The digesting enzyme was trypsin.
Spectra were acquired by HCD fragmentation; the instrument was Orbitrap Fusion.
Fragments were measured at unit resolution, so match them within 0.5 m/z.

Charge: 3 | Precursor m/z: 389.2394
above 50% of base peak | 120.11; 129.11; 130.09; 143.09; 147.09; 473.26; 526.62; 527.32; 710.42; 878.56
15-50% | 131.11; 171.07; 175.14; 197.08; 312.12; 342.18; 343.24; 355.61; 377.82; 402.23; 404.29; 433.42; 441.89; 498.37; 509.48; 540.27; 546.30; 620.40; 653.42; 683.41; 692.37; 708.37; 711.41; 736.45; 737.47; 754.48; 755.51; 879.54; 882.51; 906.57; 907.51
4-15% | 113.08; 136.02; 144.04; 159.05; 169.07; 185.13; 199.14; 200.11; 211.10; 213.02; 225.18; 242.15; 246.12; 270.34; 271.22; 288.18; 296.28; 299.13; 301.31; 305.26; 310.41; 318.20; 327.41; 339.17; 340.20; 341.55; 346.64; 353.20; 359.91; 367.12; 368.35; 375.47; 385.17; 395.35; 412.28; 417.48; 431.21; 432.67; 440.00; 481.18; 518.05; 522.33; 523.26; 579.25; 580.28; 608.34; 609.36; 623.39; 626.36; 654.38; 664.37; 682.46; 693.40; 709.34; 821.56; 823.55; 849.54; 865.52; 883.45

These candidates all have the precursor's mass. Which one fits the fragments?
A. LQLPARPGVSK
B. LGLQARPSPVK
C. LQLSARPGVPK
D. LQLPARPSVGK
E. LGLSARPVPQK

Pick B, LGLQARPSPVK.

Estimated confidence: 99%
Labelled peaks: 147.09 [y1]; 246.12 [y2]; 343.24 [y3]; 527.32 [y5]; 683.41 [y6]; 342.18 [y6++]; 754.48 [y7]; 377.82 [y7++]; 882.51 [y8]; 441.89 [y8++]; 498.37 [y9++]; 526.62 [y10++]; 171.07 [b2]; 242.15 [b5++]; 736.45 [b7]; 823.55 [b8]; 129.11 [y1-H2O]; 130.09 [y1-NH3]; 143.09 [a2]; 412.28 [b4 or b8++]; 755.51 [y7 isotope]; 883.45 [y8 isotope]